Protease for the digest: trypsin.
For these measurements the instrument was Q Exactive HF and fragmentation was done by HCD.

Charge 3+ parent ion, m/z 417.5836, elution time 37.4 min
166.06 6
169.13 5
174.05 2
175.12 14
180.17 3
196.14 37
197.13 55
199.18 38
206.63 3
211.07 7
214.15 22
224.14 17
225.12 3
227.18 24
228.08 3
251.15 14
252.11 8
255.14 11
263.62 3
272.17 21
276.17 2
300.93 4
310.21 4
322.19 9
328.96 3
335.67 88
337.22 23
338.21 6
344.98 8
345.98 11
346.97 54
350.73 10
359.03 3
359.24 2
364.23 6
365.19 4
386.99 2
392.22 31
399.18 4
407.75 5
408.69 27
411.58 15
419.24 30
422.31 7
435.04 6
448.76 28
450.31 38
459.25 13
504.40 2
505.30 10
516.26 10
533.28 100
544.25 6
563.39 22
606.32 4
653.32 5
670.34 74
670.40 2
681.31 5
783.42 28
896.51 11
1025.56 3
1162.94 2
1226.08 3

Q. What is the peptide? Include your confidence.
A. QIILIHNFPR (99%)

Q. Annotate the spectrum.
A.
- y1, 175.12
- internal II-CO, 199.18
- a2, 214.15
- b2-H2O, 224.14
- b2-NH3, 225.12
- internal II, 227.18
- internal IH, 251.15
- internal HN, 252.11
- y2-NH3, 255.14
- y2, 272.17
- y5(2+), 335.67
- b3-H2O, 337.22
- b3-NH3, 338.21
- b6-H2O(2+), 350.73
- internal LIH, 364.23
- internal IHN, 365.19
- y6(2+), 392.22
- internal HNF, 399.18
- b7-H2O(2+), 407.75
- precursor-H2O(3+), 411.58
- y3, 419.24
- y7(2+), 448.76
- b4-H2O, 450.31
- y8(2+), 505.30
- y4-NH3, 516.26
- y4, 533.28
- b5-H2O, 563.39
- y5-NH3, 653.32
- y5, 670.34
- y6, 783.42
- y7, 896.51

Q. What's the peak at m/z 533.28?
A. The peak at m/z 533.28 is the ion y4, which here means the last 4 residues (NFPR), charge 1+.

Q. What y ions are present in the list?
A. y1, y2, y3, y4, y5, y6, y7 and y8.

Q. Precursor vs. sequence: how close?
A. theoretical_mz=417.5838; error=-0.4 ppm.

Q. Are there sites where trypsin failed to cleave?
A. Missed sites: 0.